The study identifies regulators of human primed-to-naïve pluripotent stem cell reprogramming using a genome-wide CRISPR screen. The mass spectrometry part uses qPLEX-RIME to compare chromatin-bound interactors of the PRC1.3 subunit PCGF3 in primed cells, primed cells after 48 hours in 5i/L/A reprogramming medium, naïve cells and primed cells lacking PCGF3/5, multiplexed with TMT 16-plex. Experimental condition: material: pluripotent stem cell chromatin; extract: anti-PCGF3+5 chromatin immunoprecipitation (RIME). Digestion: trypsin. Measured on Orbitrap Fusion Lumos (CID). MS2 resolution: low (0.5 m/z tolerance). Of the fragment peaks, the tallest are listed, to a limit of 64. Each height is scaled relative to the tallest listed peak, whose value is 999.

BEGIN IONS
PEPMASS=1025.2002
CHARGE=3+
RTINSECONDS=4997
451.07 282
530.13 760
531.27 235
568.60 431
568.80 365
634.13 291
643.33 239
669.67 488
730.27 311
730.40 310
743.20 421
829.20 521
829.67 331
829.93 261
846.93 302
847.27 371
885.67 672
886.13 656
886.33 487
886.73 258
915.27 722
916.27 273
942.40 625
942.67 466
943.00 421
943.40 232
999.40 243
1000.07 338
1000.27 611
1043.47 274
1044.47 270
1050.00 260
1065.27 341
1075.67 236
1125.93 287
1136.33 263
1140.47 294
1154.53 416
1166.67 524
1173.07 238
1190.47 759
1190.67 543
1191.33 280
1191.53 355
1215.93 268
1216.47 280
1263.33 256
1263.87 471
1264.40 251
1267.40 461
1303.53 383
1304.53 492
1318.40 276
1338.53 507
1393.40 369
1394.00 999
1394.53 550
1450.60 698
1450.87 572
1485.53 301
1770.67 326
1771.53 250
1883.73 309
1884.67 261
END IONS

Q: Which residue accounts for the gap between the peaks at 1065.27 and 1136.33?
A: A difference of 71.06 is observed; it matches alanine (A), residue mass 71.04.

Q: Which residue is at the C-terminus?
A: Arginine, symbol R.

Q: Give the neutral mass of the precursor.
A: 3072.579 Da, from (m/z − 1.00728) × 3.

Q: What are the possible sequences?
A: (tmtpro)-SVDETTQAMAFDGIIFQGQSLK(glut)IR, 90%

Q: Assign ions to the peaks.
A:
1394.00 b22++
530.13 y3
1190.47 y9
915.27 y7
1450.60 b23++
885.67 b14++
942.40 b15++
829.20 b13++
1338.53 b10
1267.40 b9
1303.53 y10
1065.27 b7
1770.67 b14
730.27 y5
1883.73 b15
1485.53 b11
634.13 b9++
1216.47 b20++
1043.47 y8
916.27 y7 13C
1136.33 b8
1884.67 b15 13C
1771.53 b14 13C
643.33 y4
1173.07 b19++
531.27 y3 13C

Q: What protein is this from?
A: Splicing factor U2AF 65 kDa subunit (U2AF2, P26368), residues 204 to 227.

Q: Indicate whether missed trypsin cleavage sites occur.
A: None.